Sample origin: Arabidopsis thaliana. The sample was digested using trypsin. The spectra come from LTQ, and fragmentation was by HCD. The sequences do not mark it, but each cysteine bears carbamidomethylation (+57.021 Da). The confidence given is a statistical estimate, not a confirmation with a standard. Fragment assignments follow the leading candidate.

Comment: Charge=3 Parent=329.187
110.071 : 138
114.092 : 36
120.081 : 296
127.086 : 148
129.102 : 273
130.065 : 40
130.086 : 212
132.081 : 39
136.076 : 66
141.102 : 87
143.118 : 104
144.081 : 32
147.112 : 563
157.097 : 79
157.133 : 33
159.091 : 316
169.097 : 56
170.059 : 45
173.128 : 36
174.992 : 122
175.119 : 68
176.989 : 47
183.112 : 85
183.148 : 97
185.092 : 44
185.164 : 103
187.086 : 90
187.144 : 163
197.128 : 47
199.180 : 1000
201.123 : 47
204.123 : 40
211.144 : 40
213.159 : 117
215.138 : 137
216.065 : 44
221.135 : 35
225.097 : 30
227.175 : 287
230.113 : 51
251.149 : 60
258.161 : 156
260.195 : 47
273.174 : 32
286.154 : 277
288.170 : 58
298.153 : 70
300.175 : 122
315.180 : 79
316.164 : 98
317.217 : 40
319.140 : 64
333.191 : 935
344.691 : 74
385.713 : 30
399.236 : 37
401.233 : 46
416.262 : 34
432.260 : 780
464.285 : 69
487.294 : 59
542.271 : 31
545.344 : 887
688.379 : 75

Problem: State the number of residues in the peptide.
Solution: Peptide length = 9 residues.

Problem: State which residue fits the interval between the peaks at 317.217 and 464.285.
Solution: Taking the difference yields 147.068, in agreement with phenylalanine (F), residue mass 147.068.

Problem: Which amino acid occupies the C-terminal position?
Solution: Lysine (K)

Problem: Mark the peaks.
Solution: y1+ +K at 147.112, y2+ +L at 260.195, y3+ +G at 317.217, y4+ +F at 464.285, y6+ +SH at 688.379, y6++ at 344.691, y7++ +L at 401.233, y8+++ +P at 300.175, b2+ +SP at 185.092, y1-H2O+ at 129.102, y1-NH3+ at 130.086, a2+ at 157.097, Imm-H at 110.071, Imm-F at 120.081

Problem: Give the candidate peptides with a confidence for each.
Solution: SPLSHFGLK (confidence 99%)